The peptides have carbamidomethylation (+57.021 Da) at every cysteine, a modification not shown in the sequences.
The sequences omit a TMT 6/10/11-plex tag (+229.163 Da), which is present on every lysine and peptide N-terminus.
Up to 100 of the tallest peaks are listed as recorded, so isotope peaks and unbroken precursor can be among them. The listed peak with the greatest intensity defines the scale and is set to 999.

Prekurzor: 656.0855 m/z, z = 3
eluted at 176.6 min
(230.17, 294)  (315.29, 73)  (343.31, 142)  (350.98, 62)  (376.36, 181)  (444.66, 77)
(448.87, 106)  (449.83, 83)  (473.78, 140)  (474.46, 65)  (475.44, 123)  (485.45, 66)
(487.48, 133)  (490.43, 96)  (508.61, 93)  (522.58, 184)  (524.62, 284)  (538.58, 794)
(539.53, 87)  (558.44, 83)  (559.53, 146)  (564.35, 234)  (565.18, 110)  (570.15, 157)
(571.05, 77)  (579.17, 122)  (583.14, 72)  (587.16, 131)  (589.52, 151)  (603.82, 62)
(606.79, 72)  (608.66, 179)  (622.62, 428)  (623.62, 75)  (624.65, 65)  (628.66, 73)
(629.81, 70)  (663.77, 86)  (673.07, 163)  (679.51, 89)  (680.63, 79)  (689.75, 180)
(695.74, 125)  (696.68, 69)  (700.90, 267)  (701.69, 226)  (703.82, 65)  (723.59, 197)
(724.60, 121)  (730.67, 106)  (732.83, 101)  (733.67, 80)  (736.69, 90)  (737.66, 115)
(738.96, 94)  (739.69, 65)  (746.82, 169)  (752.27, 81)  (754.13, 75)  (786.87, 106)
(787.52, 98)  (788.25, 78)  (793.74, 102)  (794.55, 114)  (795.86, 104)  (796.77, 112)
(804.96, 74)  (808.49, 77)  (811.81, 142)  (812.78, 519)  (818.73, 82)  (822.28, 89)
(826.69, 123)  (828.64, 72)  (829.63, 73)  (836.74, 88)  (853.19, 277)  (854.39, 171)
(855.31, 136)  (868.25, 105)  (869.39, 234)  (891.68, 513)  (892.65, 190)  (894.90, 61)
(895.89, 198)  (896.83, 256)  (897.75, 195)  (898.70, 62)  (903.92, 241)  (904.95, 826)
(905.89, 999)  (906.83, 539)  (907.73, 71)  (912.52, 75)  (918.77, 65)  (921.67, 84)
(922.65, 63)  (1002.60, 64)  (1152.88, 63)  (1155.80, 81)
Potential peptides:
1. LFVKEPATFVK | 0.99
Molecular formula: C87[13C]12H159N16[15N]3O21
Matched intensity: 28%
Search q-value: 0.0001
Protein's organism: Mus musculus
Precursor neutral mass: 1965.235 Da
Residues whose order the peaks leave open: K4-E5
Peaks accounted for: 376.36 -> y1, 475.44 -> y2, 723.59 -> y4, 794.55 -> y5, 891.68 -> y6, 689.75 -> y8²⁺, 812.78 -> y10²⁺, 343.31 -> b1, 490.43 -> b2, 589.52 -> b3, 538.58 -> b5²⁺, 587.16 -> b6²⁺, 673.07 -> b8²⁺, 746.82 -> b9²⁺, 315.29 -> a1, 918.77 -> a4, 622.62 -> y3 or b7²⁺, 724.60 -> y4 M+1, 892.65 -> y6 M+1

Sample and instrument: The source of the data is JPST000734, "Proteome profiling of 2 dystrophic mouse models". The sample material stems from Mus musculus. Sample details: strain: C57BL/6 background; material: tibialis anterior muscle; health: mixed: healthy and Duchenne muscular dystrophy models; time: 80 weeks of age; multiplexed genotypes: wild type, mdx, mdx52 (3 mice each). Digestion: trypsin. Data were collected with CID fragmentation on Q Exactive. Fragment masses are of low resolution, good to about 0.5 m/z.